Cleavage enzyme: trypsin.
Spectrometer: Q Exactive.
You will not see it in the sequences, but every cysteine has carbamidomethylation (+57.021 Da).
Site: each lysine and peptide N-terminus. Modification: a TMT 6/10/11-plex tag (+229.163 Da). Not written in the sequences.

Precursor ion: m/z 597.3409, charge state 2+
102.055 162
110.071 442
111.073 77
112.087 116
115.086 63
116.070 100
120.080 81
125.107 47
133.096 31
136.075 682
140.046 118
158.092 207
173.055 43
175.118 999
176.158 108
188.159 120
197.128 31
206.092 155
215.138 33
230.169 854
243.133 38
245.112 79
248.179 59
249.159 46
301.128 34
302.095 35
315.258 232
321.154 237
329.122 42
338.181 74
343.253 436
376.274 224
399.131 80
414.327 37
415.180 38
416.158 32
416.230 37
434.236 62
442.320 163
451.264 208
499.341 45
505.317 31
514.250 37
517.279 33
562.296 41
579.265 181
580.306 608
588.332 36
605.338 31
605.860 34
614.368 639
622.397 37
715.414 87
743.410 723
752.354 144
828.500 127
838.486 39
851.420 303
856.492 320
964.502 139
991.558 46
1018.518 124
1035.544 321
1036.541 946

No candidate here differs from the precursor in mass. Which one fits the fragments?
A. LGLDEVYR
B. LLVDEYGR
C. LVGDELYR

Candidate C, LVGDELYR.

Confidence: 99%
Peak annotations: 102.055: Imm-E, 112.087: Imm-R-NH3, 136.075: Imm-Y, 158.092: y(1)-NH3+, 173.055: int. GD, 175.118: y(1)+, 215.138: int. EL-CO, 230.169: cleaved tag, 243.133: int. EL, 302.095: int. GDE, 315.258: a(1)+, 321.154: y(2)-NH3+, 338.181: y(2)+, 343.253: b(1)+, 414.327: a(2)+, 415.180: int. GDEL, 434.236: y(3)-NH3+, 442.320: b(2)+, 451.264: y(3)+, 499.341: b(3)+, 562.296: y(4)-H2O+, 580.306: y(4)+, 588.332: parent-H2O++, 614.368: b(4)+, 715.414: a(5)+, 743.410: b(5)+, 752.354: y(6)+, 828.500: a(6)+, 838.486: b(6)-H2O+, 851.420: y(7)+, 856.492: b(6)+